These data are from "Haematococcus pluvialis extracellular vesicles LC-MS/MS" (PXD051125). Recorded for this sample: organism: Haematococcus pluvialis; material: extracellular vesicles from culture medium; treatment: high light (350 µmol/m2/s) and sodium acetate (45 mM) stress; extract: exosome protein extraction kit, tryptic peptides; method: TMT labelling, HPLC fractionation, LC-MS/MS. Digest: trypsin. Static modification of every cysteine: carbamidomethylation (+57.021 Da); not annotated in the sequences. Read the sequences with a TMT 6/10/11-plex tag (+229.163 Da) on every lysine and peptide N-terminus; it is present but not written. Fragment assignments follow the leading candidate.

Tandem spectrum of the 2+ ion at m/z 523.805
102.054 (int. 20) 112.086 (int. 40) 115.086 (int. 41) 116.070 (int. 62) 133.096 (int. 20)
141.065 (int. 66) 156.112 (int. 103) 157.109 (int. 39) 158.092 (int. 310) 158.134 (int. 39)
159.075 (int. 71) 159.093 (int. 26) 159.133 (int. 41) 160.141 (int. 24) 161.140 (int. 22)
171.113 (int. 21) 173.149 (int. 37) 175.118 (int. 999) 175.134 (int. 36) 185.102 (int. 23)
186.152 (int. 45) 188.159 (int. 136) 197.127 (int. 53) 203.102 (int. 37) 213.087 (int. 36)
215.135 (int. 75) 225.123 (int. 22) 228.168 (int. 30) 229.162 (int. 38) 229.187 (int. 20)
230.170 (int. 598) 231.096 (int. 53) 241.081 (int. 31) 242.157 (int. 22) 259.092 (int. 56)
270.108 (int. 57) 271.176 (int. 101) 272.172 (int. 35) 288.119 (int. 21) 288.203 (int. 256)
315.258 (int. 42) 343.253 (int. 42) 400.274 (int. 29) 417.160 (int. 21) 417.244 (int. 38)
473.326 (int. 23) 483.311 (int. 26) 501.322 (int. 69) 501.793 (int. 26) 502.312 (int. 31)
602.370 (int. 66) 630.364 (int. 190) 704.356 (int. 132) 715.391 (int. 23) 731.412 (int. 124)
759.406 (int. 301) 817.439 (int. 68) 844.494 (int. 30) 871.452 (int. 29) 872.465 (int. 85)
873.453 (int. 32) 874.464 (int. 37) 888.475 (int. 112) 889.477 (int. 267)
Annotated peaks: imm. E 102.054; imm. R-NH3 112.086; int(GT-H2O) 141.065; y1-H2O 157.109; y1-NH3 158.092; int(GT) 159.075; y1-NH3 13C 159.093; y1 175.118; int(TE-CO) 203.102; int(TE-H2O) 213.087; cleaved tag 230.170; int(TE) 231.096; int(EE-H2O) 241.081; int(EE) 259.092; int(GTE-H2O) 270.108; y2-NH3 271.176; int(GTE) 288.119; y2 288.203; a1 315.258; b1 343.253; b2 400.274; int(GTEE) 417.160; y3 417.244; a3 473.326; b3-H2O 483.311; b3 501.322; a4 602.370; b4 630.364; y6 704.356; a5 731.412; b5 759.406
Candidate peptides:
- LGTEELR [90%]
- LSAEELR [10%]
Modifications: only the fixed ones | Calculated monoisotopic mass: 1045.5971 Da | Measured neutral mass: 1045.595 Da | Order taken from the database: none